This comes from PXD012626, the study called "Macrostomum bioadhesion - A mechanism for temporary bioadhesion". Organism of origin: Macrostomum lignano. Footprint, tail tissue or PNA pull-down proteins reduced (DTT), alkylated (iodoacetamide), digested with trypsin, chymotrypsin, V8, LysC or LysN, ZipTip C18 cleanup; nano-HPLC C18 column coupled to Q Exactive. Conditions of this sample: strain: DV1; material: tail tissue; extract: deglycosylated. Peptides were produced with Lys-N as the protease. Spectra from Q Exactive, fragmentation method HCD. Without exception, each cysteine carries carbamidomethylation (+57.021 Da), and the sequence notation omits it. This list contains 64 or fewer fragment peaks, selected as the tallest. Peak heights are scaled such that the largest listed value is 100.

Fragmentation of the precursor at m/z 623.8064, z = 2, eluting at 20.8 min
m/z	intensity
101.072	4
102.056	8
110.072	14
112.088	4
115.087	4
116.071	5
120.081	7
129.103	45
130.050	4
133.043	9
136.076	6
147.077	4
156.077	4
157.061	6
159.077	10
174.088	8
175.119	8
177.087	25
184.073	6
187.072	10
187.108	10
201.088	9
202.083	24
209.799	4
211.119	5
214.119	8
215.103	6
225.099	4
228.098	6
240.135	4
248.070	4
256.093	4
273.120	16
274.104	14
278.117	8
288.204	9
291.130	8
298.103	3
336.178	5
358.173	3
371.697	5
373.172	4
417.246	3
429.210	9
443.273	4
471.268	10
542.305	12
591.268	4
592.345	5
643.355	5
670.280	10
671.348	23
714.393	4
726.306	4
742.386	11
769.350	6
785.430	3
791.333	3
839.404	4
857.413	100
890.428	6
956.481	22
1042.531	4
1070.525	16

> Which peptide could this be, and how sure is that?
ARSGVAEADVNSA - high

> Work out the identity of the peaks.
y2 = 177.087; y3 = 291.130; b5 = 471.268; b6 = 542.305; b7 = 671.348; b7^2 = 336.178; b8 = 742.386; b8^2 = 371.697; b9 = 857.413; b9^2 = 429.210; b10 = 956.481; b11 = 1070.525; y2-H2O = 159.077; y3-H2O = 273.120; y3-NH3 = 274.104; y4-NH3 = 373.172; b2-NH3 = 211.119; b9-H2O = 839.404; a5 = 443.273; a7 = 643.355; a8 = 714.393; a11 = 1042.531; NS-CO internal = 174.088; NS-H2O internal = 184.073; AD internal = 187.072; DV-CO internal = 187.108; AE internal = 201.088; NS internal = 202.083; VN internal = 214.119; DV internal = 215.103; E immonium = 102.056; R-NH3 immonium = 112.088

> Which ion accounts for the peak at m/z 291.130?
That's y3 at m/z 291.130, in other words the last 3 residues (NSA), charge 1+.

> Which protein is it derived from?
Peptidase M16 inactive domain protein (A0A1I8J1B0), residues 415 to 427; it is shared, with other genes numbering 2.

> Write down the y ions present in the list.
y2 and y3.

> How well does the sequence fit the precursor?
By calculation the m/z is 623.8047, which means an error of +2.6 ppm.